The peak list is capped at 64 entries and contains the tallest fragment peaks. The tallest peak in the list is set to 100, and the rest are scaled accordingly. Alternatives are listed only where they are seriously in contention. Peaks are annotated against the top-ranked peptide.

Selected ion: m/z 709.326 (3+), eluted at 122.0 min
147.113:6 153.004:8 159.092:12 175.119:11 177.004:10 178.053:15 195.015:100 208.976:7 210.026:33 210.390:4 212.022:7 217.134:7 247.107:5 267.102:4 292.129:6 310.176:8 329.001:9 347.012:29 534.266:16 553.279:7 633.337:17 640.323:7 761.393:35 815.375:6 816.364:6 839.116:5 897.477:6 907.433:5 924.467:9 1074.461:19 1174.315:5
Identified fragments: 147.113 y_1, 310.176 y_2, 553.279 y_4, 815.375 y_6, 1074.461 y_9, 534.266 b_4, 633.337 b_5, 761.393 b_6, 924.467 b_7, 907.433 b_7-NH3, 159.092 W immonium
Putative IDs:
1. YRVDVQYQGSDFDGWYK (prob. 99%)
Modifications: none
Formula: C98H132N24O30
Theoretical neutral mass: 2124.9541 Da
Intensity explained: 33%
Bonds covered: 9 of 16
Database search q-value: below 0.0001
Organism: Leishmania tarentolae
Measured neutral mass: 2124.956 Da

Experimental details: Species in the dataset: Leishmania tarentolae and Trypanosoma cruzi cruzi. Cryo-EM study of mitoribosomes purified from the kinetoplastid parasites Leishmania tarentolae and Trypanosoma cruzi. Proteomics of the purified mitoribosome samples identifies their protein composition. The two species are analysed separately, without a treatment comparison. Cleaved with trypsin. Setup: Q Exactive, HCD.